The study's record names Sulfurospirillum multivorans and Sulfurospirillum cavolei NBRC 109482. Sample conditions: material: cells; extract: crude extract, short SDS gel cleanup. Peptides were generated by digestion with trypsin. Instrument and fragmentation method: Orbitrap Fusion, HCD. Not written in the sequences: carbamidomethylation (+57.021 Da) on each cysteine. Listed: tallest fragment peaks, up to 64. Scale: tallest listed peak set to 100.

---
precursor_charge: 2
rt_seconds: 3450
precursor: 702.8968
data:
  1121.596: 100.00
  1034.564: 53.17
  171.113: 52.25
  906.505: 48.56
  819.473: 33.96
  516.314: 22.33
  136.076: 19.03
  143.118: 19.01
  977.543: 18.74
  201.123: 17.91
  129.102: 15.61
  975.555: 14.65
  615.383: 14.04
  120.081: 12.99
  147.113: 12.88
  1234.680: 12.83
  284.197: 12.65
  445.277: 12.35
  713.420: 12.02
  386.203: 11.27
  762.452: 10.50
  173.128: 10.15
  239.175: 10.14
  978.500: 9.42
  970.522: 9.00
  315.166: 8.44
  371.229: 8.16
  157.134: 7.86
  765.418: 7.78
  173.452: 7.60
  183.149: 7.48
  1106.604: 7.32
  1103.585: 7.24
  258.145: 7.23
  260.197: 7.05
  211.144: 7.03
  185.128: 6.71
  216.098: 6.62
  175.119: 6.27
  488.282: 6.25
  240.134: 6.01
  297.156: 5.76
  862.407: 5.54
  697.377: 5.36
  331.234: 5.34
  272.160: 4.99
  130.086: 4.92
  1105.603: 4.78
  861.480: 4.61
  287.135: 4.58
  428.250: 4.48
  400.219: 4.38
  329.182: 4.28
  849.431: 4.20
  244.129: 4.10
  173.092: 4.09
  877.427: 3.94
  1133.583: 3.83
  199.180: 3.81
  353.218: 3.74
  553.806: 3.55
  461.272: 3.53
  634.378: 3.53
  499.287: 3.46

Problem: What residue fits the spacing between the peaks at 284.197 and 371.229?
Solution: The spacing of 87.032 matches serine (S), whose residue mass is 87.032.

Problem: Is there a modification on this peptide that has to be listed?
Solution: No, none.

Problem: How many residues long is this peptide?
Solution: Its length is 15 residues.

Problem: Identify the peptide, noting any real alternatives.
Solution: VAISGASGFVANALK (99%)

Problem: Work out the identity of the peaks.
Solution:
y1: 147.11
y2: 260.20
y3: 331.23
y4: 445.28
y5: 516.31
y6: 615.38
y7: 762.45
y8: 819.47
y9: 906.51
y10: 977.54
y11: 1034.56
y12: 1121.60
y13: 1234.68
b2: 171.11
b3: 284.20
b4: 371.23
b5: 428.25
b6: 499.29
y1-H2O: 129.10
y1-NH3: 130.09
y12-H2O: 1103.59
b4-H2O: 353.22
a2: 143.12
int(AI-CO): 157.13
int(IS-CO): 173.13
int(AI): 185.13
int(IS): 201.12
int(SGA): 216.10
int(ISG-H2O): 240.13
int(ISG): 258.15
int(AIS): 272.16
int(AISG): 329.18
imm F: 120.08

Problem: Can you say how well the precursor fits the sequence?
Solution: The error is +1.3 ppm relative to the theoretical m/z of 702.8959.

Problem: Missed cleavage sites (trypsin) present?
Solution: No site was missed.